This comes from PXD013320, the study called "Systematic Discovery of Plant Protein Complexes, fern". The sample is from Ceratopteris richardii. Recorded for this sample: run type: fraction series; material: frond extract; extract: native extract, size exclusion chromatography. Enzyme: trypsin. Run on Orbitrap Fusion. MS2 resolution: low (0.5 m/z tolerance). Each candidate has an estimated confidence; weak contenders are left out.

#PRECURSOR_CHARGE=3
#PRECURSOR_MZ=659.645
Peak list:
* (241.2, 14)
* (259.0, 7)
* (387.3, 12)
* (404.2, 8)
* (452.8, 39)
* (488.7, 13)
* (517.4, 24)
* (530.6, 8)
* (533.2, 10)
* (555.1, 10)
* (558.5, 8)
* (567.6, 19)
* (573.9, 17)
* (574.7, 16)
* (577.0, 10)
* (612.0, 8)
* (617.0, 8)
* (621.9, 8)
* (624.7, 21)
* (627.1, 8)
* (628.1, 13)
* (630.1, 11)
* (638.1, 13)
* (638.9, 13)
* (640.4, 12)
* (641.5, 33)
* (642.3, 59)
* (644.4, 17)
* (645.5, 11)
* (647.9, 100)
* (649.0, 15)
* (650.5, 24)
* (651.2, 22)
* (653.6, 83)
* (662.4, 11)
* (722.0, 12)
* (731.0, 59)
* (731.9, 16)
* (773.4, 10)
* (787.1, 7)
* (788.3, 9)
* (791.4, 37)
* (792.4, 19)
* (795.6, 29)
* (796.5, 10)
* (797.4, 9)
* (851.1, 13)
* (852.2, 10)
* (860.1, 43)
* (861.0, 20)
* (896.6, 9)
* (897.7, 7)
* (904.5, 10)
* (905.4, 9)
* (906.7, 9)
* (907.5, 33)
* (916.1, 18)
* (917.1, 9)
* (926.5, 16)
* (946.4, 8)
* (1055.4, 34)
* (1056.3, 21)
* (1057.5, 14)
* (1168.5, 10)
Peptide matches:
  EEEEGKLEEIEEEKEK, 0.99
Matched intensity: 36% | Measured neutral mass: 1975.913 Da
Marked peaks:
mz,ion
241.2,b2-H2O
404.2,y3
452.8,y7^2
517.4,y8^2 or b4
533.2,y4
617.0,y15^3
644.4,y5-H2O
653.6,p-H2O^3
662.4,y5
731.0,y12^2
773.4,y6-H2O
791.4,y6
792.4,y6 M+1
795.6,y13^2
860.1,y14^2
904.5,y7
926.5,b8-H2O